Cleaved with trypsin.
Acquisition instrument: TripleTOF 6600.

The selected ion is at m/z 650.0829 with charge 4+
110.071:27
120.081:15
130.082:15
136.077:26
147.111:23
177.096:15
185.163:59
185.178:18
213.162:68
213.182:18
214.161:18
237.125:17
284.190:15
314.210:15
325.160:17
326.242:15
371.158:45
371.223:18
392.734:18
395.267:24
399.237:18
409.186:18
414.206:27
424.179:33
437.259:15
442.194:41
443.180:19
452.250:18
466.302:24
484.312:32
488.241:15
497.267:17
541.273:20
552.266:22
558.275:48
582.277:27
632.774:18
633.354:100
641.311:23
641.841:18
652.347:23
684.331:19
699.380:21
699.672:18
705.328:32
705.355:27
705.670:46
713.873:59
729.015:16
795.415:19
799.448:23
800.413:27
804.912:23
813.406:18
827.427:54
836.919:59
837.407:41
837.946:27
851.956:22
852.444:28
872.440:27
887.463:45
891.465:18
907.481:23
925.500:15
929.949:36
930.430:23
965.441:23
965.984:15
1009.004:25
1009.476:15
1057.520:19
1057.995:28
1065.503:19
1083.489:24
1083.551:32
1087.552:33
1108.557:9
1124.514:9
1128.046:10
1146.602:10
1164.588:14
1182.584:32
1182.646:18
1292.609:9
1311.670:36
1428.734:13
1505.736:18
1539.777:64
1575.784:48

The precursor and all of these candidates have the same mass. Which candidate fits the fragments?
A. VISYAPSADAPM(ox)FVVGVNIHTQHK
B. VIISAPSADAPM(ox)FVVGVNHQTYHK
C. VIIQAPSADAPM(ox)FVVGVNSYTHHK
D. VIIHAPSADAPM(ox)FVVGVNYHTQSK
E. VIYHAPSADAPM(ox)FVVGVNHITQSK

Choice B, VIISAPSADAPM(ox)FVVGVNHQTYHK. For the b and y ions, the match counts are 2 for A, 19 for B, 5 for C, 4 for D and 4 for E.

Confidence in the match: 0.99
Peak identities: 147.11 (y1) | 813.41 (y6) | 1083.55 (y9) | 1182.58 (y10) | 1428.73 (y12) | 1575.78 (y13) | 836.92 (y14^2) | 558.28 (y14^3) | 872.44 (y15^2) | 929.95 (y16^2) | 965.44 (y17^2) | 1009.00 (y18^2) | 1057.52 (y19^2) | 705.36 (y19^3) | 729.02 (y20^3) | 213.16 (b2) | 326.24 (b3) | 484.31 (b5) | 925.50 (b10) | 130.08 (y1-NH3) | 795.42 (y6-H2O) | 1009.48 (y8-NH3) | 1065.50 (y9-H2O) | 1164.59 (y10-H2O) | 804.91 (y14-CH4SO^2) | 1128.05 (y21-NH3^2) | 395.27 (b4-H2O) | 466.30 (b5-H2O) | 907.48 (b10-H2O) | 185.16 (a2) | 314.21 (int(IIS)) | 371.16 (int(PSAD)) | 442.19 (int(PSADA)) | 110.07 (imm H) | 120.08 (imm F) | 136.08 (imm Y) | 214.16 (b2 M+1) | 837.41 (y14^2 M+1)